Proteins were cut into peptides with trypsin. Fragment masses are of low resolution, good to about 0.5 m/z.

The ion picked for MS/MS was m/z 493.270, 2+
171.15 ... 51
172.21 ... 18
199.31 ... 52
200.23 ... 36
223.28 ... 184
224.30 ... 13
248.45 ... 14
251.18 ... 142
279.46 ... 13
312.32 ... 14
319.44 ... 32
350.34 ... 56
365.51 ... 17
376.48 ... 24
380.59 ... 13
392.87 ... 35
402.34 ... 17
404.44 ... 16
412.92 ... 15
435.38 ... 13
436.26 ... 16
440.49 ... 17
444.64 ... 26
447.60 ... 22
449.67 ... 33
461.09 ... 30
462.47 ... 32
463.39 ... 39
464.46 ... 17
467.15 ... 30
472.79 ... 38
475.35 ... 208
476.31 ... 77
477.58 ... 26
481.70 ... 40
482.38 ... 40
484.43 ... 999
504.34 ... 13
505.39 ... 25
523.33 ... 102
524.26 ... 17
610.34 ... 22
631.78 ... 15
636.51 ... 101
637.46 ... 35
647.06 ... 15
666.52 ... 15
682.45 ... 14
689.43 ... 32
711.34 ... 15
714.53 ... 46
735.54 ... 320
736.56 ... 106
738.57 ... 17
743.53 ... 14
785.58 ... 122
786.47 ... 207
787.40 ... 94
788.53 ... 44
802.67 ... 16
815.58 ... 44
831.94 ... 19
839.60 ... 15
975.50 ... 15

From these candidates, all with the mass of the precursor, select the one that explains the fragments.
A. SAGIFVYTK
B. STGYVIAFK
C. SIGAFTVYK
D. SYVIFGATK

The peptide is SYVIFGATK (D). b and y ion matches: 5 for A, 3 for B, 5 for C and 13 for D.

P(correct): 99%
Annotation: a(2) (223.28); b(2) (251.18); y(3) (319.44); b(3) (350.34); b(4) (463.39); p-H2O 2+ (484.43); y(5)-H2O (505.39); y(5) (523.33); y(5) 13C (524.26); b(5) (610.34); y(6) (636.51); y(6) 13C (637.46); y(7) (735.54); y(7) 13C (736.56)